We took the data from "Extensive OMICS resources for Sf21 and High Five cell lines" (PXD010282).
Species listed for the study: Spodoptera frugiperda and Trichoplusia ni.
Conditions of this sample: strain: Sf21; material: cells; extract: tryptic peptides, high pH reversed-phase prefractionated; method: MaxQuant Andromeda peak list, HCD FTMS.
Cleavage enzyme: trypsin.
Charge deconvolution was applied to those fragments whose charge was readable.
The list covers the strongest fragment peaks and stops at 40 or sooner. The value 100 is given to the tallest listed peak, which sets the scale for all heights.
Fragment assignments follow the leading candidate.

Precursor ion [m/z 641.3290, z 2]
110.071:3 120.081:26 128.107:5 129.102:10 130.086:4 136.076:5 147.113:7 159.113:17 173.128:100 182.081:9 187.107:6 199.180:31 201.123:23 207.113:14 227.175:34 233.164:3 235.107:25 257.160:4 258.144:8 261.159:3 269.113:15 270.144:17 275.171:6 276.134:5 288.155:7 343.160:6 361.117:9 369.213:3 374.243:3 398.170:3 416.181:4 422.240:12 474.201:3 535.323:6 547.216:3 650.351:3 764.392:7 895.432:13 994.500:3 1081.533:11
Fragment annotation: Imm-F 120.081; y1-H2O 129.102; y1-NH3 130.086; y1 147.113; int SV-CO 159.113; a2 173.128; int SV 187.107; b2 201.123; int LF-CO 233.164; y2-H2O 257.160; y2-NH3 258.144; int LF 261.159; b3-H2O 270.144; y2 275.171; int FQ 276.134; b3 288.155; int NDL 343.160; int MND 361.117; b4-H2O 369.213; y3 422.240; int MNDL 474.201; y4 535.323; y5 650.351; y6 764.392; y7 895.432; y8 994.500; y9 1081.533
Call: SISVMNDLFQK (confidence 0.99)
Explained intensity: 68%; Bond coverage: 9 of 10; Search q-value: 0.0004; Organism: Spodoptera frugiperda; Neutral mass: 1280.643 Da; Order not fixed by the main ion series: S1-I2